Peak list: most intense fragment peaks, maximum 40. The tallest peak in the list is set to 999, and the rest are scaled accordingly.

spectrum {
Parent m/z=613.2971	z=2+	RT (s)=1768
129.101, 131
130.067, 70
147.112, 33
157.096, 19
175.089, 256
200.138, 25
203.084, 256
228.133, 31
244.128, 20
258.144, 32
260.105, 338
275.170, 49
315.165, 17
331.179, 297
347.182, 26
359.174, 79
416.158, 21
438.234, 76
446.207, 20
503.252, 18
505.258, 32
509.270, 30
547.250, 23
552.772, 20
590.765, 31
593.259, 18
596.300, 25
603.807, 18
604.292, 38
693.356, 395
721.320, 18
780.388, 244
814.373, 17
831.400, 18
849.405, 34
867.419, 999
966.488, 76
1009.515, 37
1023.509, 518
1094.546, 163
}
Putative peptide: MAGVSSPSAYQK - 99%
Formula: C52H84N14O18S | Precursor mass error: -1.0 ppm | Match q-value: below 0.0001 | Precursor neutral mass: 1224.580 Da
Annotation:
mz,ion
147.112,y1
275.170,y2
438.234,y3
509.270,y4
596.300,y5
693.356,y6
347.182,y6++
780.388,y7
867.419,y8
966.488,y9
1023.509,y10
1094.546,y11
203.084,b2
260.105,b3
359.174,b4
446.207,b5
129.101,y1-H2O
258.144,y2-NH3
849.405,y8-H2O
503.252,y10-H2O++
175.089,a2
331.179,a4
604.292,p-H2O++
157.096,int GV
228.133,int AGV
244.128,int GVS
315.165,int AGVS
547.250,int PSAYQ

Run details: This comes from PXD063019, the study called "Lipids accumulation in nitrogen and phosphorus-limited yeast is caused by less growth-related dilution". Organisms in this study: Yarrowia lipolytica and Rhodotorula toruloides. Experimental condition: strain: IFO0880; material: cells; method: label-free data-dependent acquisition, Orbitrap Fusion Lumos. Proteolysis was carried out with trypsin. Fragmentation | HCD.